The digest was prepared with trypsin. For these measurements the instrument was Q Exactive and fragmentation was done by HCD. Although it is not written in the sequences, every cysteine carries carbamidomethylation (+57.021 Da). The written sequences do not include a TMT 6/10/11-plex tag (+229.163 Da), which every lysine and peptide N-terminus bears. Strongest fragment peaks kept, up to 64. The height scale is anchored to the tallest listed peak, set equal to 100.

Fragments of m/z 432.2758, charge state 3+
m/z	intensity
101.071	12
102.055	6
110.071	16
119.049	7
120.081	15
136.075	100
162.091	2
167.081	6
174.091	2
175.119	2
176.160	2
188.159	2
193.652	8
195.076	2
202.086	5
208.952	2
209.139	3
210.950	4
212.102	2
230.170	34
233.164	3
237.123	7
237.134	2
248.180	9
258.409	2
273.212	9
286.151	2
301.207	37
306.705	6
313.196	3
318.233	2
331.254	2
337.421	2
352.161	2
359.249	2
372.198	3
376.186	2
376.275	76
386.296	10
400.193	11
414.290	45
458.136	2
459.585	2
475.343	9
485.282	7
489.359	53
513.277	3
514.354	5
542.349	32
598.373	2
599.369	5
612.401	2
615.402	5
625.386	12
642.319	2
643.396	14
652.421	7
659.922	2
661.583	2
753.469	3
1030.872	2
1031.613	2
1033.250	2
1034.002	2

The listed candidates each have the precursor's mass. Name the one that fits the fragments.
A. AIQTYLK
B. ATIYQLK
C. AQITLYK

Result: A, AIQTYLK. Matched b and y ions per candidate: 8 for A, 3 for B and 6 for C.

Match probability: 99%
Peak assignments: y1 (376.28), y2 (489.36), y3 (652.42), y4 (753.47), b1 (301.21), b2 (414.29), b3 (542.35), b4 (643.40), y1-NH3 (359.25), b4-H2O (625.39), a1 (273.21), a2 (386.30), a3 (514.35), a4 (615.40), immonium Q (101.07), immonium Y (136.08), cleaved tag (230.17)